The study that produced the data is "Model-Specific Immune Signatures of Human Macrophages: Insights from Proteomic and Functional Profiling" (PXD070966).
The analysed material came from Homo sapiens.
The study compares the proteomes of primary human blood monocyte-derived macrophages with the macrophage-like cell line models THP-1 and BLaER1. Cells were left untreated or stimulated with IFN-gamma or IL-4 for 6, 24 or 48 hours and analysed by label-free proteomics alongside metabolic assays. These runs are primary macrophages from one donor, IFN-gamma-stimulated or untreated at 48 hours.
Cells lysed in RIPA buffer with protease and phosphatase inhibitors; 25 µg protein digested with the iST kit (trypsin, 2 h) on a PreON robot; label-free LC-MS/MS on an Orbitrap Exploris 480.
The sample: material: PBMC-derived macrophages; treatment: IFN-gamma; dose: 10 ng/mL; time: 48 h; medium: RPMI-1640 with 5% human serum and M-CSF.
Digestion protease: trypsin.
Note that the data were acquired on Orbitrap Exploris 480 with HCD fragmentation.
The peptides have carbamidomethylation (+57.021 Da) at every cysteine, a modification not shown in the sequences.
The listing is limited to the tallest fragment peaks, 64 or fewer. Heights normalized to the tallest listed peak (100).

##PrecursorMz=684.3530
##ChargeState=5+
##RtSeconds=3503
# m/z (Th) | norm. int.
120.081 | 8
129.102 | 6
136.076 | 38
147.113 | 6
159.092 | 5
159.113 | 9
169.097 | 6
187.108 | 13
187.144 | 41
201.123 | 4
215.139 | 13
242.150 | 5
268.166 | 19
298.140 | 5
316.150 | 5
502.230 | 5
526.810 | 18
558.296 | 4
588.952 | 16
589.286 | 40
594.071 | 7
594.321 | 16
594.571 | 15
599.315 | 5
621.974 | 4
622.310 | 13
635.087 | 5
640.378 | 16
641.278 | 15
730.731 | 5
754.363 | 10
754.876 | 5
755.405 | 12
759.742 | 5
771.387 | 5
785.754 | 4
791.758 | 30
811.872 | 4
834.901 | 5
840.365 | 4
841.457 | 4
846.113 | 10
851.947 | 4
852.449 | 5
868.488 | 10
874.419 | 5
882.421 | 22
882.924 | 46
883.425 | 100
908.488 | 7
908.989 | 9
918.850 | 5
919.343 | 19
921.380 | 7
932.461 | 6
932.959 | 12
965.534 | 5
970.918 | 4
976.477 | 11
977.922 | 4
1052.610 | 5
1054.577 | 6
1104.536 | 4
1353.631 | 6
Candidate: LPEADDIQYPSM[Oxidation]LLLTADHDDRVVPLHSLK
Probability correct: 60%
Peak identities:
y1-H2O	129.10
imm(Y)	136.08
y1	147.11
b6	641.28
b7	754.36
y21^3+	791.76
y22^3+	846.11
y15^2+	851.95
y15^2+ isotope	852.45
b8	882.42
y16^2+	908.49
y16^2+ isotope	908.99